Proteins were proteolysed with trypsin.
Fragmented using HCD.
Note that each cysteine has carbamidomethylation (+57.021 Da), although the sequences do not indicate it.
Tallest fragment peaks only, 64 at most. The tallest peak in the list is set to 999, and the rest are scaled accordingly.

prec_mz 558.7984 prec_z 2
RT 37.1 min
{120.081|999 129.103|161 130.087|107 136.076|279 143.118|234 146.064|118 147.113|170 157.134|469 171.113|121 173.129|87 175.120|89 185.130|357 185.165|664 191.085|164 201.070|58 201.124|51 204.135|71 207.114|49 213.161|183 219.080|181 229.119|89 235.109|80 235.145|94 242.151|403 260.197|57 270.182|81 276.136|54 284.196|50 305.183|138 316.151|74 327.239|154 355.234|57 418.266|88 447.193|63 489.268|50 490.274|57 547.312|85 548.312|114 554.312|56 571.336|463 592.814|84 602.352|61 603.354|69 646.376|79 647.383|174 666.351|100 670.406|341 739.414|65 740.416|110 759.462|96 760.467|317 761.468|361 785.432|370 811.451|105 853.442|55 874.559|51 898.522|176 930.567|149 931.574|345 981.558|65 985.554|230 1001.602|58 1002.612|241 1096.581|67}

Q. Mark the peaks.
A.
175.120: y1
571.336: y4
670.406: y5
785.432: y6
898.522: y7
985.554: y8
219.080: b2
447.193: b4
554.312: y4-NH3
201.070: b2-H2O
191.085: a2
316.151: SID internal

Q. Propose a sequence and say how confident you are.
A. MSIDVPLWR (near certain, 99%)
Another precursor seems to contribute: LAGILVELTGK (2+), giving y1 147.113, b2 185.130, y2 204.135, b3 242.151, y3 305.183, b4 355.234, y4 418.266, y5 547.312, y6 646.376, y7 759.462